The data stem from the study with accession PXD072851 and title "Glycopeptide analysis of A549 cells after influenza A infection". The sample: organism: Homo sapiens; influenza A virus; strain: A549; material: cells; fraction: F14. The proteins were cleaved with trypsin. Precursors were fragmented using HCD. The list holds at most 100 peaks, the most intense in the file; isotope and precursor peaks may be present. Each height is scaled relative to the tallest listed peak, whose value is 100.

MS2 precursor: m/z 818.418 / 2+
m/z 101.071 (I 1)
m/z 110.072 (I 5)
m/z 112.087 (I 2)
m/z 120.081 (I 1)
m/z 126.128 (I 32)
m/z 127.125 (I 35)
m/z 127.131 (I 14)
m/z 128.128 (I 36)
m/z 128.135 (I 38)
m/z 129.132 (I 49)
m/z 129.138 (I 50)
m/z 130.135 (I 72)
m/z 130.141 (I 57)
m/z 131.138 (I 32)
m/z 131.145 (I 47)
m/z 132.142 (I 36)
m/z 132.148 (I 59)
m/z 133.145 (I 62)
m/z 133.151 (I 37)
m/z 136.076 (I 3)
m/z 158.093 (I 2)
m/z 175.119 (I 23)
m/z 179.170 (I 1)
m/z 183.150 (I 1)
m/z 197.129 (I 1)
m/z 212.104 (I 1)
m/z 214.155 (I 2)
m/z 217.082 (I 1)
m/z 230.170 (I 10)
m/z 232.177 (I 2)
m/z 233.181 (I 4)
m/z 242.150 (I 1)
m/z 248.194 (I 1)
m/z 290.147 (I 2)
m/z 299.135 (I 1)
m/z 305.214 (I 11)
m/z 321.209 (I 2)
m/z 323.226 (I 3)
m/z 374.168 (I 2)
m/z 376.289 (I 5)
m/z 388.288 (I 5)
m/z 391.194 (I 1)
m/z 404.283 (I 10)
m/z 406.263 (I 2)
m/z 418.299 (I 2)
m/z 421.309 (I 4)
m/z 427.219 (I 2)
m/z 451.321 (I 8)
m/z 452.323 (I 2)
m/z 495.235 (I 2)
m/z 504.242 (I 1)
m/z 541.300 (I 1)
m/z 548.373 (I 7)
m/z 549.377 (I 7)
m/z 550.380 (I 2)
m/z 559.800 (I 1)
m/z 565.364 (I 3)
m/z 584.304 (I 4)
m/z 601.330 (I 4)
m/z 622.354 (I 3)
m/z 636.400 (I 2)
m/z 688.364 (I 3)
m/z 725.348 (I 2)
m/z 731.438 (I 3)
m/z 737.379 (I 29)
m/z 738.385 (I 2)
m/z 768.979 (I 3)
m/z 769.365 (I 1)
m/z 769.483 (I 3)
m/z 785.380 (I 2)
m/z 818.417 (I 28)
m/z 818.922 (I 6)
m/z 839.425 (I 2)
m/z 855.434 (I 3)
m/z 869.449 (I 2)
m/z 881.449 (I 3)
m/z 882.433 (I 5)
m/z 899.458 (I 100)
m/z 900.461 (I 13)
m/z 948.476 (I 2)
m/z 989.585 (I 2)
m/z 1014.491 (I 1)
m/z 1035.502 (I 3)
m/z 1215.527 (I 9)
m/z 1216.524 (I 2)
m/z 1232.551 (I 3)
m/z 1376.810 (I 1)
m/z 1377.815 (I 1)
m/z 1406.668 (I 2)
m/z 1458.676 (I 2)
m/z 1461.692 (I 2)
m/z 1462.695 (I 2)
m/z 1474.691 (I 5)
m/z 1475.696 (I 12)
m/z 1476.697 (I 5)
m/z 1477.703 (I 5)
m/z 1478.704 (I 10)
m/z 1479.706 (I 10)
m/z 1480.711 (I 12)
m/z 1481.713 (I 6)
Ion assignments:
immonium R-NH3: 112.087
tag reporter: 126.128
tag reporter: 127.125
tag reporter: 127.131
tag reporter: 128.128
tag reporter: 128.135
tag reporter: 129.132
tag reporter: 129.138
tag reporter: 130.135
tag reporter: 130.141
tag reporter: 131.138
tag reporter: 131.145
tag reporter: 132.142
tag reporter: 132.148
tag reporter: 133.145
tag reporter: 133.151
y1-NH3: 158.093
y1: 175.119
internal-PN: 212.104
internal-TD: 217.082
y2: 290.147
internal-PNS: 299.135
tag ion: 305.214
y3-NH3: 374.168
a1: 376.289
y3: 391.194
b1: 404.283
internal-PLTD: 427.219
y5-NH3: 584.304
y5: 601.330
b2: 622.354
y6: 688.364
b3: 737.379
b3 isotope: 738.385
y7-NH3: 785.380
prec++: 818.417
prec++ isotope: 818.922
y8-H2O: 881.449
y8-NH3: 882.433
y8: 899.458
y8 isotope: 900.461
b5: 948.476
y9: 1014.491
b6: 1035.502
y10-NH3: 1215.527
y10-NH3 isotope: 1216.524
y10: 1232.551
Peptide call: (tmtpro)-VW(diox)DPNSPLTDR
Posterior probability: 0.90
PTMs: a TMTpro tag on the N-terminus and dioxidation on W2
Chemical formula: C65[13C]7H111N17[15N]2O24
Explained intensity: 83%
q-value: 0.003
Protein: Metastasis-associated protein MTA3 (MTA3, Q9BTC8)
Protein positions: 181-191
Neutral mass: 1634.821 Da
Stretches of unproven order: P4-N5, P7-L8